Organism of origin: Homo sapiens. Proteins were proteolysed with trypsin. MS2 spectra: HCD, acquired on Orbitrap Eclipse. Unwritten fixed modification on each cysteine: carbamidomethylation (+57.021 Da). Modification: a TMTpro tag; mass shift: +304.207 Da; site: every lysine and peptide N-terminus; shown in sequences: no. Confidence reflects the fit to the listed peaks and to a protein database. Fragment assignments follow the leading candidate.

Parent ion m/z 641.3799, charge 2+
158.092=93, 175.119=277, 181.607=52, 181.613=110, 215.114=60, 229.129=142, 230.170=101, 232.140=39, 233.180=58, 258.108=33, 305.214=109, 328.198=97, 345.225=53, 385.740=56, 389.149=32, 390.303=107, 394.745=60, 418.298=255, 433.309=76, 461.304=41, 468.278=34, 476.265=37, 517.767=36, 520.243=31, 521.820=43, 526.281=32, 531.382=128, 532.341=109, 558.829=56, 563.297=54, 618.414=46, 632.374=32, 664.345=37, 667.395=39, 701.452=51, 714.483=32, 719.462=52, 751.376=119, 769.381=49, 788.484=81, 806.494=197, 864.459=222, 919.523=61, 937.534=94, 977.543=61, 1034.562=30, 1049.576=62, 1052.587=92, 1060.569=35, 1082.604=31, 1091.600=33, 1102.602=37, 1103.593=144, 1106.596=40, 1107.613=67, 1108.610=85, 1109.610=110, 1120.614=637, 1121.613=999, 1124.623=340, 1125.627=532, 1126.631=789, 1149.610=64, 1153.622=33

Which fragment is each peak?
y1 175.119, y2 232.140, y3 345.225, y4 476.265, y5 563.297, y6 664.345, y7 751.376, y8 864.459, b1 418.298, b2 531.382, b3 618.414, b4 719.462, b5 806.494, b6 937.534, y1-NH3 158.092, y2-NH3 215.114, y3-NH3 328.198, b4-H2O 701.452, b5-H2O 788.484, b6-H2O 919.523, a1 390.303, parent-H2O++ 632.374, intact tag 305.214

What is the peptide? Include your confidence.
1. LISTSMLGR, 99%

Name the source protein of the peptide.
Ribonuclease H2 subunit A (RNASEH2A, O75792), residues 100 to 108.

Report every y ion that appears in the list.
y1, y2, y3, y4, y5, y6, y7 and y8.

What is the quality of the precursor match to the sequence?
Calculation gives m/z 641.3796, hence an error of +0.4 ppm.